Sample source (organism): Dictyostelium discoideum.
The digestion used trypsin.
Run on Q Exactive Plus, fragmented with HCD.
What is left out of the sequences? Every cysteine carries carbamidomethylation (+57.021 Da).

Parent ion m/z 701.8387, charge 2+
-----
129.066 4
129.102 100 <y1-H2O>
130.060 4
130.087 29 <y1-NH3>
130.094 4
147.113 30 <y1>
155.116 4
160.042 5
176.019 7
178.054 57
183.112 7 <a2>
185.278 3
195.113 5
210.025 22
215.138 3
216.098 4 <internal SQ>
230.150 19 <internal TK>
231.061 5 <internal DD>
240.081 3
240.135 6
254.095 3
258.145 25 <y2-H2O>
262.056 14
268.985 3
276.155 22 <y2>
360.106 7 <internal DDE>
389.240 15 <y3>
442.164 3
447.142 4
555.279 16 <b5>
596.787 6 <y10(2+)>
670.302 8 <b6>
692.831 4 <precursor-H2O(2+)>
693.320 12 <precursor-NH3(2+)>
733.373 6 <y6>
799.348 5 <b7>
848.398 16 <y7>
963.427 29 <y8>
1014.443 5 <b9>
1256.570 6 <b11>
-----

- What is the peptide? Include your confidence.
  [-17.0265]-QVTKDDESQLEK
ID confidence: near certain, 99%
Runners-up: none

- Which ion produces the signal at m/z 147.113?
  m/z 147.113 represents y1, namely the last residue (K), charge 1+.

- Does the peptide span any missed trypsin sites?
  n = 1; after K4.

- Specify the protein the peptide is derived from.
  Uncharacterized protein DDB_G0288155 (DDB_G0288155, Q54JC2), residues 189 to 200.

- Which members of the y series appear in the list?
  y1, y2, y3, y6, y7, y8 and y10.